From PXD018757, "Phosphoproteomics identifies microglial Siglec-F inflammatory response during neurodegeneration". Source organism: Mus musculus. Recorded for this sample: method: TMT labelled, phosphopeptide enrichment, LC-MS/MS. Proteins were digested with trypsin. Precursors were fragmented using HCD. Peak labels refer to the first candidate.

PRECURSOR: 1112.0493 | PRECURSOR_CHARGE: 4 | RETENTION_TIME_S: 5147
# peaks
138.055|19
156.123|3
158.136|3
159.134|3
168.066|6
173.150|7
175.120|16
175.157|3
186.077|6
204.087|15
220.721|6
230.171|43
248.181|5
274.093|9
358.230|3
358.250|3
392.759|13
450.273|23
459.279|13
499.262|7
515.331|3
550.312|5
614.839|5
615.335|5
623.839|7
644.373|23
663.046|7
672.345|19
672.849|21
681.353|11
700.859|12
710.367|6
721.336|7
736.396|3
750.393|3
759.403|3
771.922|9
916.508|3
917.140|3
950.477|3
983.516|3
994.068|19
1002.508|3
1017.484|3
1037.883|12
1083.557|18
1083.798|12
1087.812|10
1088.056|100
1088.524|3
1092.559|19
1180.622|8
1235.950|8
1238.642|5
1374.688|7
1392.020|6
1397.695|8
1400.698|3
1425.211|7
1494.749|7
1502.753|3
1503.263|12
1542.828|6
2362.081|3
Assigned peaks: 175.12: y(1); 515.33: y(4); 644.37: y(5); 759.40: y(6); 1017.48: y(8); 1088.52: y(9); 1542.83: y(11); 771.92: y(11)++; 994.07: y(13)++; 663.05: y(13)+++; 1180.62: y(16)++; 1502.75: y(23)++; 358.23: b(1); 358.25: b(2)++; 499.26: b(4)++; 721.34: b(8)++; 392.76: b(3)-H3PO4++; 450.27: b(4)-H3PO4++; 550.31: b(6)-H3PO4++; 614.84: b(7)-H3PO4++; 672.35: b(8)-H3PO4++; 1400.70: b(9)-H3PO4; 700.86: b(9)-H3PO4++; 750.39: b(10)-H3PO4++; 230.17: whole tag; 615.34: b(7)-H3PO4++ isotope; 672.85: b(8)-H3PO4++ isotope
Interpretation: (tmt)-QK(tmt)S(ph)DAEEDGVTGSQDEEDSK(tmt)PK(tmt)AEEDEILNR (confidence 99%)
Theoretical neutral mass: 4444.1578 Da | Matched intensity: 42% | Residues the ladder does not order: S3-D4, A5-D8, G9-D15, E16-D18, S19-K20, P21-K22, I28-N30